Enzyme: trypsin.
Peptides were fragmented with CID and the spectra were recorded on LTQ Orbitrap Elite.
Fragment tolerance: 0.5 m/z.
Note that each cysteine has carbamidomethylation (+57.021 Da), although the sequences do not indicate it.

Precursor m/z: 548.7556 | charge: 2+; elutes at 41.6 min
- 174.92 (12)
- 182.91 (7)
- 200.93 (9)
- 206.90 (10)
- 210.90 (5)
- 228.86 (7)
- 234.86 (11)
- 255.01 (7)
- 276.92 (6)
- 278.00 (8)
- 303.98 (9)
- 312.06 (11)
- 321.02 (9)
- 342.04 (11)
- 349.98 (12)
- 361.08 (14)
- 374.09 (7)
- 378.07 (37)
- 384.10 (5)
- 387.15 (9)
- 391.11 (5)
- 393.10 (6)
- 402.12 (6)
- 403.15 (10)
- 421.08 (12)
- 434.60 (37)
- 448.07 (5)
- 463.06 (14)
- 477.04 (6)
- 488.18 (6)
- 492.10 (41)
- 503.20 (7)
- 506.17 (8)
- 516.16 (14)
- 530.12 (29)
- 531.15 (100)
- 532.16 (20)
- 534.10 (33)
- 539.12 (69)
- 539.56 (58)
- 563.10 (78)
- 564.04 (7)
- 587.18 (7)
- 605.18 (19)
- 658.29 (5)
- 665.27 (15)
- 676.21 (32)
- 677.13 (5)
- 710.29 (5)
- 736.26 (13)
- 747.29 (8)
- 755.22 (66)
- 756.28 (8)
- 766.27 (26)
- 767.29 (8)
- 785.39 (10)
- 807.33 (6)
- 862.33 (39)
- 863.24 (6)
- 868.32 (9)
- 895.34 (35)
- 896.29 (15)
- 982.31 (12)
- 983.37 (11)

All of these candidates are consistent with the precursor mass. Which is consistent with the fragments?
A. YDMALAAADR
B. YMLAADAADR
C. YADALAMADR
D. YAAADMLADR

C

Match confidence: 99%
Annotation: 174.92 (y1 +R); 361.08 (y3 +AD); 492.10 (y4 +M); 563.10 (y5 +A); 676.21 (y6 +L); 747.29 (y7 +A); 374.09 (y7²⁺); 862.33 (y8 +D); 234.86 (b2 +YA); 349.98 (b3 +D); 421.08 (b4 +A); 534.10 (b5 +L); 605.18 (b6 +A); 736.26 (b7 +M); 807.33 (b8 +A); 658.29 (y6-H2O); 403.15 (b4-H2O); 516.16 (b5-H2O); 587.18 (b6-H2O); 206.90 (a2); 393.10 (a4); 506.17 (a5); 539.56 (prec-H2O²⁺); 564.04 (y5 isotope); 677.13 (y6 isotope); 863.24 (y8 isotope)